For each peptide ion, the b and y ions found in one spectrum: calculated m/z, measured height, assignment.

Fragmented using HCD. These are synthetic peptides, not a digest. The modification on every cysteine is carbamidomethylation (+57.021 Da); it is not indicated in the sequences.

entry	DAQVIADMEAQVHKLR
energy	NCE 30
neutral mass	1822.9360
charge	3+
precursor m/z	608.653
ProductMz	height	annotation
175.119	0.085	y1
187.071	0.184	b2
288.203	0.057	y2
315.130	0.449	b3
414.198	0.184	b4
416.298	0.061	y3
426.264	0.044	y7(2+)
490.785	0.019	y8(2+)
527.282	0.052	b5
553.357	0.116	y4
556.306	0.226	y9(2+)
613.819	0.265	y10(2+)
649.338	0.685	y11(2+)
652.425	0.095	y5
705.880	1.000	y12(2+)
755.414	0.523	y13(2+)
780.484	0.077	y6
819.443	0.108	y14(2+)
851.521	0.105	y7
980.564	0.067	y8
1111.604	0.019	y9
1226.631	0.047	y10
1297.668	0.026	y11

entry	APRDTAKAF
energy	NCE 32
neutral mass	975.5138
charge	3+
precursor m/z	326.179
ProductMz	height	annotation
166.086	1.000	y1
237.123	0.291	y2
365.218	0.079	y3
370.706	0.659	b7(2+)
404.719	0.047	y7(2+)
453.246	0.080	y8(2+)
541.273	0.938	b5
612.310	0.066	b6
740.405	0.064	b7

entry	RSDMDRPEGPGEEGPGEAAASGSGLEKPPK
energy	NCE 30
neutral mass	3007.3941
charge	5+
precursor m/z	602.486
ProductMz	height	annotation
147.113	0.051	y1
171.113	0.024	y3(2+)
244.166	0.086	y2
341.218	0.382	y3
359.167	0.046	b3
381.172	0.035	b6(2+)
381.173	0.035	b10(3+)
384.734	0.043	y7(2+)
400.181	0.016	b11(3+)
428.250	0.072	y8(2+)
443.195	0.019	b12(3+)
456.761	0.131	y9(2+)
469.313	0.084	y4
494.219	0.077	b8(2+)
499.263	0.478	y16(3+)
500.277	0.311	y10(2+)
505.216	0.018	b14(3+)
518.270	0.089	y17(3+)
522.730	0.208	b9(2+)
535.796	0.319	y11(2+)
556.574	0.016	b16(3+)
571.314	0.281	y12(2+)
598.356	0.112	y5
599.767	0.319	b11(2+)
605.235	0.050	b5
606.833	0.314	y13(2+)
664.288	0.662	b12(2+)
671.354	0.118	y14(2+)
699.865	0.272	y15(2+)
728.810	0.475	b13(2+)
748.391	0.182	y16(2+)
757.320	1.000	b14(2+)
768.461	0.088	y7
776.902	0.103	y17(2+)
834.358	0.161	b16(2+)
855.493	0.056	y8
898.879	0.131	b17(2+)
912.515	0.102	y9
934.397	0.059	b18(2+)
999.547	0.086	y10
1070.584	0.042	y11

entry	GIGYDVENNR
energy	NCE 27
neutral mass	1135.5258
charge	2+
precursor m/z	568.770
ProductMz	height	annotation
171.113	0.449	b2
175.119	0.055	y1
228.134	0.289	b3
289.162	0.066	y2
373.675	0.014	y6(2+)
391.198	0.082	b4
403.205	0.157	y3
455.207	0.108	y7(2+)
483.717	0.166	y8(2+)
506.225	0.079	b5
532.247	0.508	y4
540.259	0.076	y9(2+)
605.293	0.054	b6
631.316	0.426	y5
746.343	0.800	y6
909.406	0.161	y7
966.428	1.000	y8

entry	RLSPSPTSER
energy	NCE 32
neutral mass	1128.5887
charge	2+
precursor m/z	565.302
ProductMz	height	annotation
175.119	1.000	y1
541.309	0.221	b5
739.410	0.240	b7
773.379	0.204	y7
826.442	0.159	b8
860.411	0.404	y8
955.484	0.771	b9
973.495	0.443	y9

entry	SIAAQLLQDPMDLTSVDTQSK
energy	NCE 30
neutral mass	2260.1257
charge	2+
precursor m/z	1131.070
ProductMz	height	annotation
147.113	0.043	y1
201.123	0.181	b2
234.145	0.110	y2
272.160	0.393	b3
343.198	0.180	b4
362.203	0.079	y3
463.251	0.221	y4
471.256	0.277	b5
578.278	0.417	y5
584.340	0.376	b6
677.346	0.166	y6
697.424	0.099	b7
764.378	0.292	y7
865.426	0.207	y8
940.510	0.068	b9
978.510	0.237	y9
1093.537	0.098	y10
1321.630	1.000	y12
1436.657	0.469	y13
1564.716	0.200	y14
1677.800	0.234	y15
1790.884	0.078	y16